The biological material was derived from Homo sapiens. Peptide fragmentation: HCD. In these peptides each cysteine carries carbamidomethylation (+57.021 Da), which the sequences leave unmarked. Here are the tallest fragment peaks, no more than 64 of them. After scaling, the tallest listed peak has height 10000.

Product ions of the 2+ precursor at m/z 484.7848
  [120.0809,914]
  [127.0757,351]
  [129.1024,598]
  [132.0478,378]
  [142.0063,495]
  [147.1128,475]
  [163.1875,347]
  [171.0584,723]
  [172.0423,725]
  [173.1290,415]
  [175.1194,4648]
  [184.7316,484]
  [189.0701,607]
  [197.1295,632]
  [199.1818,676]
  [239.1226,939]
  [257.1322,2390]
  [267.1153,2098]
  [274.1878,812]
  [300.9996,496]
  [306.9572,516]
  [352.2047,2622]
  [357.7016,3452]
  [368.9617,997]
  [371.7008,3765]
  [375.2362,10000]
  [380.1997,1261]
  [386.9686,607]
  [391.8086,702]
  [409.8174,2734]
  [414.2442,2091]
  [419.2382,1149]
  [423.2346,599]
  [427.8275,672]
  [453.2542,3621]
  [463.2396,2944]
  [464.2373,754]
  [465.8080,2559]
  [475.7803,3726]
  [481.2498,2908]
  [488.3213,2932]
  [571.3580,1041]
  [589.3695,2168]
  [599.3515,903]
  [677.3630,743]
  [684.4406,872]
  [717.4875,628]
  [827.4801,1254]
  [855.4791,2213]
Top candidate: KHNTLTVR
Posterior probability: 0.98
Chemical formula: C41H73N15O12 | Error: -1.3 ppm | Bond coverage: 6 of 7 | Observed mass: 967.555 Da
Peaks accounted for:
  [120.0809,914] ?
  [127.0757,351] ?
  [129.1024,598] ?
  [132.0478,378] ?
  [142.0063,495] ?
  [147.1128,475] ?
  [163.1875,347] ?
  [171.0584,723] ?
  [172.0423,725] ?
  [173.1290,415] ?
  [175.1194,4648] y1+
  [184.7316,484] ?
  [189.0701,607] ?
  [197.1295,632] ?
  [199.1818,676] ?
  [239.1226,939] ?
  [257.1322,2390] ?
  [267.1153,2098] ?
  [274.1878,812] y2+
  [300.9996,496] ?
  [306.9572,516] ?
  [352.2047,2622] y6++
  [357.7016,3452] ?
  [368.9617,997] ?
  [371.7008,3765] ?
  [375.2362,10000] y3+
  [380.1997,1261] b3+
  [386.9686,607] ?
  [391.8086,702] ?
  [409.8174,2734] ?
  [414.2442,2091] ?
  [419.2382,1149] ?
  [423.2346,599] ?
  [427.8275,672] ?
  [453.2542,3621] a4+
  [463.2396,2944] b4-H2O+
  [464.2373,754] ?
  [465.8080,2559] ?
  [475.7803,3726] parent-H2O++
  [481.2498,2908] b4+
  [488.3213,2932] y4+
  [571.3580,1041] y5-H2O+
  [589.3695,2168] y5+
  [599.3515,903] ?
  [677.3630,743] b6-H2O+
  [684.4406,872] ?
  [717.4875,628] ?
  [827.4801,1254] ?
  [855.4791,2213] ?